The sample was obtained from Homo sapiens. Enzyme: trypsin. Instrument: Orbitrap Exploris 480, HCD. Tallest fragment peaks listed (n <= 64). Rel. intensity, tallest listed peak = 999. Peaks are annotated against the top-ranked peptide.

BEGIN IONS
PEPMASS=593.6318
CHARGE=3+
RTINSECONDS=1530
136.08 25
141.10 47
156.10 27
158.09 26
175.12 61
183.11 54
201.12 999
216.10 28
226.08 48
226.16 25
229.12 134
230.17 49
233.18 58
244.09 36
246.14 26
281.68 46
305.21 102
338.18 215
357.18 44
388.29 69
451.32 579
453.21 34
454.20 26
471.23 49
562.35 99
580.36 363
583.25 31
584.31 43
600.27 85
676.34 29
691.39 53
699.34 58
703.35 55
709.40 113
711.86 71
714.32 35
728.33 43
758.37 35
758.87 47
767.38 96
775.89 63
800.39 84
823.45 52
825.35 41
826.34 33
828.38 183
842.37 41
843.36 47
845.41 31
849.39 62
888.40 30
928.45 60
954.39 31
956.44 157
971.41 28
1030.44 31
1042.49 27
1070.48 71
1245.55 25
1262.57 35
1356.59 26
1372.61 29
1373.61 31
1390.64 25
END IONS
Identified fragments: 451.32 -> y1 +K[TMTpro] | 226.16 -> y1++ | 580.36 -> y2 +E | 709.40 -> y3 +E | 823.45 -> y4 +N | 676.34 -> y8++ | 711.86 -> y9++ +A | 775.89 -> y10++ +Q | 229.12 -> b2 +DL | 357.18 -> b3 +Q | 584.31 -> b5 +AR | 699.34 -> b6 +D | 828.38 -> b7 +E | 956.44 -> b8 +Q | 1070.48 -> b9 +N | 600.27 -> b10++ +E | 562.35 -> y2-H2O | 281.68 -> y2-H2O++ | 691.39 -> y3-H2O | 703.35 -> y9-NH3++ | 767.38 -> y10-NH3++ | 201.12 -> a2 | 800.39 -> a7 | 928.45 -> a8 | 1042.49 -> a9 | 216.10 -> internal NE-CO | 226.08 -> internal NE-H2O | 244.09 -> internal NE | 471.23 -> internal QARD | 305.21 -> tag ion
ID: DLQARDEQNEEK[TMTpro]
Confidence: 99%
Calculated mass: 1777.8767 Da
Error: -1.8 ppm
Explained intensity: 73%
Bonds covered: 10 of 11
Stretches of unproven order: D1-L2